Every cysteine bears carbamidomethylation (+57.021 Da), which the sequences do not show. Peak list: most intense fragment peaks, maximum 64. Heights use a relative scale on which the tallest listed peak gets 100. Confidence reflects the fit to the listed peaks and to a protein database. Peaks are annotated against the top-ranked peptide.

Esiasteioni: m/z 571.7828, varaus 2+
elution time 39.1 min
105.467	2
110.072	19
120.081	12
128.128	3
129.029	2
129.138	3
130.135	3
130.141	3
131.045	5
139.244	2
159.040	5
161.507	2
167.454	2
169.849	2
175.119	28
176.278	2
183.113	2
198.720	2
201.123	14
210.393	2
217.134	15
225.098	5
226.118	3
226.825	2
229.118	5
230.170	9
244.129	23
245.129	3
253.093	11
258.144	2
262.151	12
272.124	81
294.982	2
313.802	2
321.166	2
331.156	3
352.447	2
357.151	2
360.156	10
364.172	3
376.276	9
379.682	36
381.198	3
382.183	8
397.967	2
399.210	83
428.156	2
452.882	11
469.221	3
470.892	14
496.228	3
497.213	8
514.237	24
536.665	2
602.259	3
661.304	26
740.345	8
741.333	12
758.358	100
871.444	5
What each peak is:
175.119,y1 +R
262.151,y2 +S
399.210,y3 +H
514.237,y4 +D
661.304,y5 +F
331.156,y5++
758.358,y6 +P
379.682,y6++
871.444,y7 +L
159.040,b1 +[Carbamyl]-D
272.124,b2 +I
381.198,y3-H2O
382.183,y3-NH3
496.228,y4-H2O
497.213,y4-NH3
740.345,y6-H2O
741.333,y6-NH3
131.045,a1
244.129,a2
217.134,internal PF-CO
225.098,internal HS
245.129,internal PF
253.093,internal DH
360.156,internal PFD
110.072,imm(H)
120.081,imm(F)
Candidate: [Carbamyl]-DILPFDHSR - 99%
PTMs: carbamylation on the N-terminus
Precursor error: -0.5 ppm
Neutral mass: 1141.551 Da

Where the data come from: The specimen is from Homo sapiens. Human lung cancer cell line U1810 was transfected with a miR-372-3p mimic (AAGUGC seed motif) or a control siRNA, in biological triplicate. Proteome changes were measured by TMT-10plex labelling with HiRIEF fractionation to find targets of AAGUGC-microRNAs. Sample details: strain: U1810; material: lung cancer cell line cells; time: 32 h after transfection; method: TMT-10plex, HiRIEF, Q Exactive. The protease here was trypsin. Ions fragmented via HCD.